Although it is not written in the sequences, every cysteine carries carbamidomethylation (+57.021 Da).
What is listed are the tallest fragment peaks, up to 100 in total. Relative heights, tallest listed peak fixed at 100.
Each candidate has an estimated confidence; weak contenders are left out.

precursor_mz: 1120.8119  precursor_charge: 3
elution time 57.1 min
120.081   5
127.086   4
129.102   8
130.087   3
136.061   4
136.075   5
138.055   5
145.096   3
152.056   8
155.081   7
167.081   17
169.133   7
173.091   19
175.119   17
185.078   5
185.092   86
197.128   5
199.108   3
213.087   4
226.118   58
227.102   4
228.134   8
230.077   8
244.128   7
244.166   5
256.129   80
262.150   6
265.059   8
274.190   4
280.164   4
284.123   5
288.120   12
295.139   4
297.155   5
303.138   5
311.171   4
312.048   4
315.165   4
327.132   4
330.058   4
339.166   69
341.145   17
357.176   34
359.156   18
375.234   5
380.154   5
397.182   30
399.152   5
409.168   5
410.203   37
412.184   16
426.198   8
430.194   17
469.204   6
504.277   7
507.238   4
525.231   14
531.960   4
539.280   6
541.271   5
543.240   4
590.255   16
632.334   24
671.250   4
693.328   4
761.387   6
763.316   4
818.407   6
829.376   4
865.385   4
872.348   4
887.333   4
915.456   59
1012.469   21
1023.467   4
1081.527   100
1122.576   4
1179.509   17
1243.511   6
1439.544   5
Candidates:
1. [Acetyl]-AAATADPGAGNPQAGDSSGGDSGGGLPS[Phospho]PGEQELSR | fairly high, 90%
Modified residues: acetylation on the N-terminus and phosphorylation on S28 | Chemical formula: C131H207N42O60P | Calculated mass: 3359.4175 Da | Precursor error: -1.1 ppm | Cleavages seen: 12 of 35 | Source protein: Ran-binding protein 10 (Ranbp10, Q6VN19) | Protein positions: 2-37 | Organism: Mus musculus
Ion assignments:
y10-H3PO4 1081.527
b2 185.092
b3 256.129
b4-H2O 339.166
y8 915.456
internal PQ 226.118
b5-H2O 410.203
b4 357.176
internal GNPQ 397.182
y5 632.334
internal AT 173.091
internal ATAD 359.156
b2-H2O 167.081
internal ADPG 341.145
y10 1179.509
y1 175.119
internal PGEQ 412.184
y10^2 590.255
b6-H2O 525.231
internal TAD 288.120
internal GGD 230.077
a3 228.134
internal PS[Phospho] 265.059
y4 504.277
y4-NH3^2 244.128
internal PG 155.081
y2 262.150
internal PQAGD 469.204
y7 818.407
y3 375.234
internal PQA 297.155
internal ADP 284.123
y10-H3PO4^2 541.271
internal DP 213.087
internal PG-CO 127.086
internal AATA 315.165
b6 543.240
internal AT-CO 145.096

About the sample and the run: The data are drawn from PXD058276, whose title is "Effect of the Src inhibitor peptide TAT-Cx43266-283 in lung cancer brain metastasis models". Organism(s): Mus musculus. The study tests whether the Src inhibitor peptide TAT-Cx43266-283 acts against lung cancer brain metastasis, using cancer stem cells from the murine LLC lung cancer line in vitro and as intracranial implants in immunocompetent mice. Phosphoproteomics of cells or brain tumour tissue was used to find signalling pathways changed by the peptide. Protease: trypsin. Spectra from Q Exactive.